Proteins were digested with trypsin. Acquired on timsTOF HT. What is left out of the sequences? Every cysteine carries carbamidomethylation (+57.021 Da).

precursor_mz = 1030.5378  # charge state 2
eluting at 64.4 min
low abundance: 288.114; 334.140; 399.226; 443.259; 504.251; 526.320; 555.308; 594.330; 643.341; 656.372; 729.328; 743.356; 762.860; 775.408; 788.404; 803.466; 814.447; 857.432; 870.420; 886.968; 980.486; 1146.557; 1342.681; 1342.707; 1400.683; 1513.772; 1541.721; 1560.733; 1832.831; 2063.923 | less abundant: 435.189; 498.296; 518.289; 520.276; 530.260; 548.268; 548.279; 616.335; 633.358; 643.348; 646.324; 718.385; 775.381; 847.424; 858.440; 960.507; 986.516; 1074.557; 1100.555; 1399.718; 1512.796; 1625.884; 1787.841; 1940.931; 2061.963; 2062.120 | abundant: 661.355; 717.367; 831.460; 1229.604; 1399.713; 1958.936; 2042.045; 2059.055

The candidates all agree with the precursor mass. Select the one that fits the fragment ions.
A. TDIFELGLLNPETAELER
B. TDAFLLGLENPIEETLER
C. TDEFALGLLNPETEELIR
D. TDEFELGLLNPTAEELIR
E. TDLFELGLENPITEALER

Candidate B.

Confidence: confident
Fragment matches: y(4) at 518.289; y(8) at 986.516; y(9) +N at 1100.555; y(10) +E at 1229.604; y(11) +L at 1342.681; y(12) +G at 1399.713; y(13) +L at 1512.796; y(14) +L at 1625.884; y(15)++ +F at 886.968; b(3) +TDA at 288.114; b(4) +F at 435.189; b(5) +L at 548.268; b(6) +L at 661.355; b(7) +G at 718.385; b(8) +L at 831.460; b(9) +E at 960.507; b(10) +N at 1074.557; b(5)-H2O at 530.260; b(6)-H2O at 643.348; a(5) at 520.276; a(6) at 633.358; a(8) at 803.466; DAF internal at 334.140